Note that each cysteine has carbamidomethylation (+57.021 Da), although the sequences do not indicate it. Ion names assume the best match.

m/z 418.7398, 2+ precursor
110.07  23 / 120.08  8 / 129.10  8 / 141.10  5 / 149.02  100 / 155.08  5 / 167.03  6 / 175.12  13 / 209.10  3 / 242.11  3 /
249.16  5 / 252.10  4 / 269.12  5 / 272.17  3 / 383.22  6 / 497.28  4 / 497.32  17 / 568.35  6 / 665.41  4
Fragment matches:
  175.12 y1 +R
  272.17 y2 +P
  497.32 y4 +PK
  249.16 y4++
  568.35 y5 +A
  665.41 y6 +P
  269.12 b3 +NGP
  252.10 b3-NH3
Rank 1: NGPAPKPR (0.99)
PTMs: none | Monoisotopic mass: 835.4664 Da | Backbone bonds with an ion: 5 of 7 | Protein match: Alpha-1B-glycoprotein (A1bg, Q9EPH1) | Residues: 415-422 | Residues whose order the peaks leave open: N1-G2, P5-K6

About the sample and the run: The specimen is from Rattus norvegicus. Conditions of this sample: method: nanoLC-MS/MS, data-dependent acquisition, label-free. Peptides were produced with trypsin as the protease.